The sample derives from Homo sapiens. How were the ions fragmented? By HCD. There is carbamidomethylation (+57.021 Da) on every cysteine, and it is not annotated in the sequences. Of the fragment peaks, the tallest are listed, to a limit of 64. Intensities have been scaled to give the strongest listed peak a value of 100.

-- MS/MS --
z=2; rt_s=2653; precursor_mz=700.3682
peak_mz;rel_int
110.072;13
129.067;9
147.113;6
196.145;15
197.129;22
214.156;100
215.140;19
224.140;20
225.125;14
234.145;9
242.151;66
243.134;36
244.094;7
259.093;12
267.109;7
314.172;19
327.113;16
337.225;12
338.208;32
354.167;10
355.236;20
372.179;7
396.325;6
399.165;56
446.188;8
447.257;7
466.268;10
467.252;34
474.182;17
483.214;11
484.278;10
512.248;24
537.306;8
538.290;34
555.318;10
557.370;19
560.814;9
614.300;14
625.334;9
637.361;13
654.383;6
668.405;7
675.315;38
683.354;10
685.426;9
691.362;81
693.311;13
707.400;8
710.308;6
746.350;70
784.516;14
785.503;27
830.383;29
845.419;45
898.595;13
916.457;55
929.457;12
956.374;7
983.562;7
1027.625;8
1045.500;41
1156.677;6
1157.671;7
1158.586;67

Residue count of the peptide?
12 residues long.

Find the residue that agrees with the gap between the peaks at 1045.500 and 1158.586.
The gap equals 113.086 and corresponds to leucine or isoleucine (L/I), which has a residue mass of 113.084.

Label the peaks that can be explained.
399.165 = y3, 512.248 = y4, 675.315 = y5, 746.350 = y6, 845.419 = y7, 916.457 = y8, 1045.500 = y9, 1158.586 = y10, 242.151 = b2, 355.236 = b3, 484.278 = b4, 555.318 = b5, 654.383 = b6, 244.094 = y2-H2O, 224.140 = b2-H2O, 225.125 = b2-NH3, 337.225 = b3-H2O, 338.208 = b3-NH3, 466.268 = b4-H2O, 467.252 = b4-NH3, 537.306 = b5-H2O, 538.290 = b5-NH3, 637.361 = b6-NH3, 983.562 = b9-H2O, 560.814 = b10-H2O²⁺, 625.334 = b11-H2O²⁺, 214.156 = a2, 691.362 = prec-H2O²⁺, 215.140 = internal LE-CO, 243.134 = internal LE, 267.109 = internal HE, 314.172 = internal LEA, 110.072 = imm(H)

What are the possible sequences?
QILEAVAYLHEN (confidence 0.99)